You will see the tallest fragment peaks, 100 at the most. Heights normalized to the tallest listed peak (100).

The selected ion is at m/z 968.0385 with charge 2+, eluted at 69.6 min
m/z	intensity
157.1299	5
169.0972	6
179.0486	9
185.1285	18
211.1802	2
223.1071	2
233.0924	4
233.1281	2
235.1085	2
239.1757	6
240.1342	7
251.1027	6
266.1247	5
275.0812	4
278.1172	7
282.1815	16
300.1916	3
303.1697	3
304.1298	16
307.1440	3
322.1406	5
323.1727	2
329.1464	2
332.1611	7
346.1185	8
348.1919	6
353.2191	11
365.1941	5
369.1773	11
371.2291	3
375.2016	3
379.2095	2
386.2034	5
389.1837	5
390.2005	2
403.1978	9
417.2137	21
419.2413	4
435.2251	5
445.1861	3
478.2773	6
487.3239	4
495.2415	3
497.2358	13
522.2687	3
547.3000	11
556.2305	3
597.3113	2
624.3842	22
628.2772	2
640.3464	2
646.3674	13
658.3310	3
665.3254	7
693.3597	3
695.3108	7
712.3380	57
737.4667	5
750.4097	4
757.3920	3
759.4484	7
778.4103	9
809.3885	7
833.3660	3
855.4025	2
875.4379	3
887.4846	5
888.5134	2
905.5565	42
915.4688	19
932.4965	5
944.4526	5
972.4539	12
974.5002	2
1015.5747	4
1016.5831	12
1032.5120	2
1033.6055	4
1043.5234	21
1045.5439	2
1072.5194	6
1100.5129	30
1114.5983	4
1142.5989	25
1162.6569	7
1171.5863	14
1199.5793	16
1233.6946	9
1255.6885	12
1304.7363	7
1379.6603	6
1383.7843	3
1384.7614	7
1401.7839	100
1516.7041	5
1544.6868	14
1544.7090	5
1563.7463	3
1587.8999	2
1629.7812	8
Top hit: IAYSVPAAEQPAIHQVIK
P(correct): 99%
PTMs: none
Formula: C89H143N23O25
Calculated monoisotopic mass: 1934.0625 Da
Bonds covered: 11 of 17
Explained peaks:
b2 185.13
internal-PAA 240.13
internal-PAI 282.18
internal-AYS-H2O 304.13
internal-AYS 322.14
internal-AEQ 329.15
b3 348.19
internal-HQV 365.19
internal-PAAE 369.18
internal-IHQ 379.21
b4-H2O 417.21
internal-PAIH 419.24
b4 435.23
internal-IHQV 478.28
y4 487.32
internal-PAAEQ 497.24
internal-PAIHQ 547.30
y5 624.38
internal-PAIHQV 646.37
y6 737.47
y8 905.56
y9-NH3 1016.58
y10 1162.66
y11 1233.69
y12 1304.74
y13-H2O 1383.78
y13-NH3 1384.76
y13 1401.78

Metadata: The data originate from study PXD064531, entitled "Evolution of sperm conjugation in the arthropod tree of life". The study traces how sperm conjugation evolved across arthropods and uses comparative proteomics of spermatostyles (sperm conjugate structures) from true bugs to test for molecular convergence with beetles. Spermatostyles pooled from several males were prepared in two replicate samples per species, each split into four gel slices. Conditions of this sample: organism: Cuerna striata; material: spermatostyles (pooled from several males); extract: SDS-PAGE gel slice, in-gel tryptic digest; fraction: gel slice 4. Protease for the digest: trypsin. Data acquired on Orbitrap Fusion Lumos.